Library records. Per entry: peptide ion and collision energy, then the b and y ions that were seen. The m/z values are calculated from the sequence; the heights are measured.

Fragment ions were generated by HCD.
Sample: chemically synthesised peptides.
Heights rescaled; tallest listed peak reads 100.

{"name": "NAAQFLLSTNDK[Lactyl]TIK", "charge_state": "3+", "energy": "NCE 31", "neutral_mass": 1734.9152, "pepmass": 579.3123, "mass_to_charge": [147.113, 186.087, 257.124, 260.197, 281.184, 338.697, 361.245, 385.183, 446.243, 489.759, 532.251, 546.301, 645.336, 676.377, 676.388, 740.406, 758.420, 790.430, 795.412, 811.443, 845.452, 891.478, 946.499, 978.510, 1091.594, 1204.678, 1351.747], "height": [48, 49, 36, 15, 1, 1, 21, 29, 15, 2, 68, 2, 38, 26, 26, 4, 2, 50, 1, 1, 4, 39, 1, 100, 16, 2, 5], "label": ["y1", "b2", "b3", "y2", "y4++", "y5++", "y3", "b4", "y7++", "y8++", "b5", "y9++", "b6", "y11++", "y5", "y12++", "b7", "y6", "b14++", "y14++", "b8", "y7", "b9", "y8", "y9", "y10", "y11"]}

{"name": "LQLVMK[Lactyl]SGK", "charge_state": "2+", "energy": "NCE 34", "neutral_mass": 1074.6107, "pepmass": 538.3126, "mass_to_charge": [147.113, 204.134, 242.150, 291.166, 311.665, 355.234, 361.199, 454.302, 491.282, 622.323, 721.391, 834.475, 962.534], "height": [6, 6, 74, 29, 1, 13, 1, 1, 31, 54, 52, 100, 13], "label": ["y1", "y2", "b2", "y3", "y5++", "b3", "y6++", "b4", "y4", "y5", "y6", "y7", "y8"]}

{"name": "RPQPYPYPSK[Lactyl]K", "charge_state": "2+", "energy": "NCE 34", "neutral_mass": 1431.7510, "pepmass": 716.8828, "mass_to_charge": [147.113, 254.161, 321.672, 347.229, 370.198, 382.220, 434.261, 451.730, 500.256, 531.314, 642.336, 643.830, 694.377, 739.389, 791.430, 902.452, 1051.546, 1086.537, 1286.653], "height": [24, 6, 9, 42, 11, 8, 9, 2, 2, 66, 36, 2, 4, 3, 14, 100, 6, 39, 21], "label": ["y1", "b2", "b5++", "y2", "b6++", "b3", "y3", "b7++", "b8++", "y4", "b5", "b10++", "y5", "b6", "y6", "b7", "y8", "b9", "b10"]}

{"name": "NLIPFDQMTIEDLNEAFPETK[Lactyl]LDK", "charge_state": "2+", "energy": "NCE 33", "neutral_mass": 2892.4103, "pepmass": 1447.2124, "mass_to_charge": [147.113, 228.134, 262.140, 341.218, 375.224, 575.340, 676.388, 805.430, 828.425, 902.483, 959.466, 1049.551, 1120.589, 1249.631, 1363.674, 1476.758, 1591.785, 1720.828, 1833.912, 1934.959], "height": [3, 37, 6, 22, 8, 12, 19, 2, 1, 100, 1, 27, 15, 8, 11, 7, 7, 8, 4, 4], "label": ["y1", "b2", "y2", "b3", "y3", "y4", "y5", "y6", "b7", "y7", "b8", "y8", "y9", "y10", "y11", "y12", "y13", "y14", "y15", "y16"]}

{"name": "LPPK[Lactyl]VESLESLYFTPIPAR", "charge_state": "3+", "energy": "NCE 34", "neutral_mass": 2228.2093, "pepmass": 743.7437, "mass_to_charge": [175.119, 211.144, 277.176, 327.700, 343.209, 368.716, 412.232, 456.293, 468.774, 508.313, 533.295, 553.346, 576.811, 607.381, 633.353, 647.346, 654.393, 736.424, 801.462, 823.456, 936.540, 964.525, 1065.583, 1077.609, 1152.615, 1164.641, 1265.699, 1293.684, 1428.762], "height": [15, 11, 7, 4, 32, 1, 3, 5, 2, 6, 3, 100, 3, 14, 3, 1, 49, 11, 73, 25, 22, 51, 14, 4, 16, 7, 10, 2, 2], "label": ["y1", "b2", "y5++", "y6++", "y3", "b6++", "b7++", "y4", "b8++", "b4", "b9++", "y5", "b10++", "b5", "b11++", "y11++", "y6", "b6", "y7", "b7", "b8", "y8", "b9", "y9", "b10", "y10", "b11", "y11", "b12"]}

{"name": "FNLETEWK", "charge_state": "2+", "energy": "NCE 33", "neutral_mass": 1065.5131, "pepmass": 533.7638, "mass_to_charge": [147.113, 262.119, 282.145, 333.192, 375.203, 403.208, 460.230, 462.235, 563.282, 692.325, 805.409, 919.452], "height": [27, 96, 1, 100, 6, 2, 3, 15, 73, 58, 89, 46], "label": ["y1", "b2", "y4++", "y2", "b3", "y6++", "y7++", "y3", "y4", "y5", "y6", "y7"]}

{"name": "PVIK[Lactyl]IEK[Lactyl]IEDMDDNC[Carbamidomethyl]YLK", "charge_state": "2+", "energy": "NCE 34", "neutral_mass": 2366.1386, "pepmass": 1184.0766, "mass_to_charge": [147.113, 197.128, 260.197, 310.213, 423.260, 510.329, 623.413, 752.455, 952.571], "height": [16, 100, 11, 43, 7, 59, 13, 7, 7], "label": ["y1", "b2", "y2", "b3", "y3", "b4", "b5", "b6", "b7"]}

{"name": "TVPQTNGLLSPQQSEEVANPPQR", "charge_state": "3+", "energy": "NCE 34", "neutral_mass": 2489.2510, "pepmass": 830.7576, "mass_to_charge": [175.119, 201.123, 249.145, 298.176, 400.230, 497.283, 527.282, 611.326, 682.363, 698.347, 740.363, 781.432, 811.431, 840.421, 910.474, 924.515, 1011.547, 1039.517, 1126.549, 1254.607, 1382.666, 1479.719, 1679.835], "height": [25, 11, 9, 5, 12, 100, 2, 34, 41, 2, 8, 22, 13, 2, 26, 2, 2, 15, 29, 15, 3, 5, 2], "label": ["y1", "b2", "y4++", "b3", "y3", "y4", "b5", "y5", "y6", "b7", "y13++", "y7", "b8", "y15++", "y8", "b9", "b10", "y9", "y10", "y11", "y12", "y13", "y15"]}

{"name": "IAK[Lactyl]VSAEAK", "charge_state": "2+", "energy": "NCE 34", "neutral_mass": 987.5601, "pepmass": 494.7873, "mass_to_charge": [147.113, 185.128, 218.150, 347.193, 385.245, 402.727, 418.230, 438.245, 484.313, 505.262, 571.345, 604.330, 642.382, 804.446, 875.483], "height": [28, 26, 52, 16, 49, 12, 21, 8, 3, 89, 4, 100, 6, 67, 88], "label": ["y1", "b2", "y2", "y3", "b3", "y7++", "y4", "y8++", "b4", "y5", "b5", "y6", "b6", "y7", "y8"]}